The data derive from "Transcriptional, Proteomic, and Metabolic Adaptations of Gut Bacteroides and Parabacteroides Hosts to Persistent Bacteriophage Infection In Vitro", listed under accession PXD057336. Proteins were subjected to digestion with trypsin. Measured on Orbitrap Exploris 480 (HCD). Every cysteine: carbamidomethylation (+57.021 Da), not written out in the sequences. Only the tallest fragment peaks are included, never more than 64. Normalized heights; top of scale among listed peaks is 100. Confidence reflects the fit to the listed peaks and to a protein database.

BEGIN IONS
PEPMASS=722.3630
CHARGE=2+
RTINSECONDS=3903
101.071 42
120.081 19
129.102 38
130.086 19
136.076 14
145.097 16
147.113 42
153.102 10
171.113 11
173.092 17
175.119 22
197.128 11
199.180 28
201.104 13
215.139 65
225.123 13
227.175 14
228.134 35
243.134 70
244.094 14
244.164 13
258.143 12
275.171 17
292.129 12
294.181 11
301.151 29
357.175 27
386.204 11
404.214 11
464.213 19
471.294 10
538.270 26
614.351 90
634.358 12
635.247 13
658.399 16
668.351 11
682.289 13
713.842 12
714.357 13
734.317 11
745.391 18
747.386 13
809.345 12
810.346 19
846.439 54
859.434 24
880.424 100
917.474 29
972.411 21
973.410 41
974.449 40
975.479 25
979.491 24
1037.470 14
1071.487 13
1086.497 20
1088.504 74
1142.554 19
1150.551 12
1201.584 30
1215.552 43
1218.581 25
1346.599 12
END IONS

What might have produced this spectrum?
  ELINDNMPLEQK (high, 99%)

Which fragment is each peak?
101.071: Q immonium, 129.102: y1-H2O, 130.086: y1-NH3, 147.113: y1, 215.139: a2, 225.123: b2-H2O, 243.134: b2, 258.143: y2-NH3, 275.171: y2, 386.204: y3-H2O, 404.214: y3, 614.351: y5, 713.842: precursor-NH3^2, 745.391: y6, 859.434: y7, 1088.504: y9, 1201.584: y10
Likely also present: VAEDIAPDYPNLK [z=2] - 171.113: b2, 471.294: y4, 634.358: y5, 846.439: y7, 917.474: y8, 974.449: b9